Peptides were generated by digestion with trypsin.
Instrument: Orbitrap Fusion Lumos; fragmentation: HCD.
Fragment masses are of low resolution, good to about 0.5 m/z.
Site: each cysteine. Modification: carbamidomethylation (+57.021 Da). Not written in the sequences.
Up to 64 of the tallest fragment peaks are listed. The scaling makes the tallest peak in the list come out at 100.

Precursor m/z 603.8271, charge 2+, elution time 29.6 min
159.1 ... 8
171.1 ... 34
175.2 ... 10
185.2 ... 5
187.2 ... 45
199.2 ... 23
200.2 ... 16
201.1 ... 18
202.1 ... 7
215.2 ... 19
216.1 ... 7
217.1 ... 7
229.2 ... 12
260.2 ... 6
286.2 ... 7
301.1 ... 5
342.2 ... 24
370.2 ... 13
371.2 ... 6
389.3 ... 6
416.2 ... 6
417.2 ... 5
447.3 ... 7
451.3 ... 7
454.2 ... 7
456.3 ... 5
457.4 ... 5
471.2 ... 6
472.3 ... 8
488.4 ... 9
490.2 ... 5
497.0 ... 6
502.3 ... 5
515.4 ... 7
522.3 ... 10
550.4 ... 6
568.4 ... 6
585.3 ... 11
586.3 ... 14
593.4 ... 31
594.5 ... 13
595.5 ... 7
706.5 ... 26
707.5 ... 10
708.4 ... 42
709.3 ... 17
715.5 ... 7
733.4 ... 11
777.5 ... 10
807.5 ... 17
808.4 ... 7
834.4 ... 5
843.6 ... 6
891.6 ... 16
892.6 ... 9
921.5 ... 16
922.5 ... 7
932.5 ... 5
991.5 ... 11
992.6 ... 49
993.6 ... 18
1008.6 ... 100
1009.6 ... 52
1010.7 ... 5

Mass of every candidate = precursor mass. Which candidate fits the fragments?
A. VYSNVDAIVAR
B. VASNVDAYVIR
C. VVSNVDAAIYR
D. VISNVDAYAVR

Answer: C (VVSNVDAAIYR). Tally of matched b and y ions: 1 for A, 5 for B, 10 for C and 2 for D.

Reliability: 0.99
Interpreted peaks: y(9) at 1008.6, y(9) M+1 at 1009.6, y(6) at 708.4, a(2) at 171.1, y(5) at 593.4, b(2) at 199.2, y(7) at 807.5, y(6) M+1 at 709.3, y(8) at 921.5, a(6) at 586.3, y(5) M+1 at 594.5, y(9)-NH3 at 991.5, y(4) at 522.3, y(1) at 175.2, y(7) M+1 at 808.4, b(3) at 286.2, y(8) M+1 at 922.5, y(3) at 451.3